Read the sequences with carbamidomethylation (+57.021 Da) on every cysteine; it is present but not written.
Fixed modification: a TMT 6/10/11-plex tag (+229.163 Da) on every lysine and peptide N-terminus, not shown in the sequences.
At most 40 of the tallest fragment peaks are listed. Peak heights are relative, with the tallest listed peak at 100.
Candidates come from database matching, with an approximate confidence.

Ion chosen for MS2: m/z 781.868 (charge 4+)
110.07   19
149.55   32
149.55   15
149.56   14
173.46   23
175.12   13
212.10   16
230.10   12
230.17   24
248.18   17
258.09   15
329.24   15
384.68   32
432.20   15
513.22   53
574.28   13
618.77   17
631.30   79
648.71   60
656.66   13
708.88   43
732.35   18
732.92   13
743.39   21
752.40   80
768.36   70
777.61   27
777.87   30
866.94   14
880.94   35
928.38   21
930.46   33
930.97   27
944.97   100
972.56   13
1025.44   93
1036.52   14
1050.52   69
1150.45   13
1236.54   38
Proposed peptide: VGPTCADEKSPCQPNPCHGAAPCR
ID confidence: 99%
Mods: only the fixed ones
Share of listed intensity explained: 79%
Bonds covered: 13 of 23
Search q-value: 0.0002
Protein match: Agrin (AGRN, O00468)
What each peak is:
175.12 y_1 +R
432.20 y_3 +PC
574.28 y_5 +AA
631.30 y_6 +G
768.36 y_7 +H
384.68 y_7^2
928.38 y_8 +C
1025.44 y_9 +P
513.22 y_9^2
1236.54 y_11 +PN
618.77 y_11^2
732.35 y_17^3
329.24 b_1 +V
930.46 b_7
708.88 b_9^2 +EK
752.40 b_10^2 +S
880.94 b_12^2 +PC
944.97 b_13^2 +Q
1050.52 b_15^2 +PN
743.39 b_10-H2O^2
777.61 precursor-NH3^4
212.10 PN internal
230.10 PC-CO internal
258.09 PC internal
110.07 Imm-H
230.17 whole tag
777.87 precursor-NH3^4 13C

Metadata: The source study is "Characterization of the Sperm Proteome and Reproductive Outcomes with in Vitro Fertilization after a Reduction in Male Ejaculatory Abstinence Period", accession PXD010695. The sample is from Homo sapiens. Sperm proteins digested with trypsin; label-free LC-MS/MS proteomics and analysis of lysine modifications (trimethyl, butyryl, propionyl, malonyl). Experimental condition: material: sperm from semen; clinical group: normal. Protease for the digest: trypsin. Spectra from Orbitrap Fusion, fragmentation method HCD.